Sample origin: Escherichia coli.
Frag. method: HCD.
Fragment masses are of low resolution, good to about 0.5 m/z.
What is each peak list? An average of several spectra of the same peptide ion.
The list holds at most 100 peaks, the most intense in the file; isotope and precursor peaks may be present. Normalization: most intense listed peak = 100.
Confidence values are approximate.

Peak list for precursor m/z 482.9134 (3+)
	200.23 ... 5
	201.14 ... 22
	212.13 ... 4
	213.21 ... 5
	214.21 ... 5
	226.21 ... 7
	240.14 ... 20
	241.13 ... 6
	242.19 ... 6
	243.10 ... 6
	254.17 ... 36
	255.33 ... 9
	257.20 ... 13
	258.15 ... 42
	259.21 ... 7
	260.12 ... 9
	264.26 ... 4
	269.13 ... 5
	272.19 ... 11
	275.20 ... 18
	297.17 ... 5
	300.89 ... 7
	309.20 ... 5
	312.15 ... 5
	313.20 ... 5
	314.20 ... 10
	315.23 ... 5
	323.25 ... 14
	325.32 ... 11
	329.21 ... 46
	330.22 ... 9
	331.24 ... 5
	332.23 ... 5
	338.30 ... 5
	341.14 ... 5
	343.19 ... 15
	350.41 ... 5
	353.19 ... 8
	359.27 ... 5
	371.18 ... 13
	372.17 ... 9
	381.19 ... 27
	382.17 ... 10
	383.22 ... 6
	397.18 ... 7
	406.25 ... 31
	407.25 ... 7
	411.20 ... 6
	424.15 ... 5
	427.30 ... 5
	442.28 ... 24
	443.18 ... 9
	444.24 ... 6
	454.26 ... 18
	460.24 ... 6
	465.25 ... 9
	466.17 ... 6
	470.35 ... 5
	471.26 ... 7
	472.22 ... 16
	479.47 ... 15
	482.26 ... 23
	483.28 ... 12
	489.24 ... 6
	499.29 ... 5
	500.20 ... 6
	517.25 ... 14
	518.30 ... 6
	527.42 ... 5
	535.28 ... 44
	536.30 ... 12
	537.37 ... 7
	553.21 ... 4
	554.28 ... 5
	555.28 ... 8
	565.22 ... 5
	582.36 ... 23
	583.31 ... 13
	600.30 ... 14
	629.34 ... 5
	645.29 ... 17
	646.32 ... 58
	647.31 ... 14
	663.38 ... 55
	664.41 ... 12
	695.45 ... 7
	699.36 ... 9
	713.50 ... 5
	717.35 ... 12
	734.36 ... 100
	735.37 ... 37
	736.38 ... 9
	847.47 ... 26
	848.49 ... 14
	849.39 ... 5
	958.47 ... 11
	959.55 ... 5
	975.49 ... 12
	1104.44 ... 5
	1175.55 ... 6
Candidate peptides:
- GTIAEQIAQEMQK (confidence 0.99)
Calculated monoisotopic mass: 1445.7184 Da
Matched intensity: 55%
Bond coverage: 9 of 12
Ions assigned: 254.17 = b3-H2O, 257.20 = y2-H2O, 258.15 = y2-NH3, 272.19 = b3, 275.20 = y2, 332.23 = y5^2+, 343.19 = b4, 406.25 = y3, 407.25 = y3 13C, 424.15 = y7^2+, 454.26 = b5-H2O, 472.22 = b5, 517.25 = y4-H2O, 535.28 = y4, 536.30 = y4 13C, 582.36 = b6-H2O, 600.30 = b6, 645.29 = y5-H2O or y11^2+, 646.32 = y5-NH3, 647.31 = y5-NH3 13C, 663.38 = y5, 664.41 = y5 13C, 713.50 = b7, 717.35 = y6-NH3, 734.36 = y6, 735.37 = y6 13C, 847.47 = y7, 848.49 = y7 13C, 958.47 = y8-NH3, 959.55 = y8-NH3 13C, 975.49 = y8, 1175.55 = y10